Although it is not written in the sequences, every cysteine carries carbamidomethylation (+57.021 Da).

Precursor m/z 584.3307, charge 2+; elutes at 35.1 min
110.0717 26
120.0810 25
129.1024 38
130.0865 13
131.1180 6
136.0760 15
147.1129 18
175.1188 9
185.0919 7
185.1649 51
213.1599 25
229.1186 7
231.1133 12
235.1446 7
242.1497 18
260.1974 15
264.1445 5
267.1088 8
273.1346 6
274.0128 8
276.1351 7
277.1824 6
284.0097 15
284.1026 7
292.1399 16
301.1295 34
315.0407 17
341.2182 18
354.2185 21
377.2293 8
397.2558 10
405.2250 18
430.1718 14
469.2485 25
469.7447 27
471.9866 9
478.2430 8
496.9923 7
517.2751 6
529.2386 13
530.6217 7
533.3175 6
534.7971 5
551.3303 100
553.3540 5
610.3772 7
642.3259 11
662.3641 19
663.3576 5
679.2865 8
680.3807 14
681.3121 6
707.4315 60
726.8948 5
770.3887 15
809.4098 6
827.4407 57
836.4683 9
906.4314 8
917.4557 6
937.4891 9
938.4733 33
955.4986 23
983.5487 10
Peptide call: VLQFEPGHIK
Probability correct: 99%
Modified residues: none
Formula: C55H86N14O14
Calculated monoisotopic mass: 1166.6448 Da
Backbone bonds with an ion: 7 of 9
Protein: Platelet-derived growth factor D (PDGFD, Q9GZP0)
Protein positions: 330-339
Protein's organism: Homo sapiens
Neutral mass: 1166.647 Da
Stretches of unproven order: F4-E5, P6-G7
Peak assignments: 147.1129 is y1, 260.1974 is y2, 397.2558 is y3, 551.3303 is y5, 827.4407 is y7, 955.4986 is y8, 534.7971 is y9^2+, 213.1599 is b2, 341.2182 is b3, 129.1024 is y1-H2O, 130.0865 is y1-NH3, 662.3641 is y6-H2O, 937.4891 is y8-H2O, 938.4733 is y8-NH3, 469.2485 is y8-H2O^2+, 469.7447 is y8-NH3^2+, 185.1649 is a2, 242.1497 is internal LQ, 276.1351 is internal QF, 292.1399 is internal PGH, 405.2250 is internal PGHI, 110.0717 is immonium H, 120.0810 is immonium F

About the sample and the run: Organism(s): Homo sapiens. Spectra were acquired by HCD fragmentation.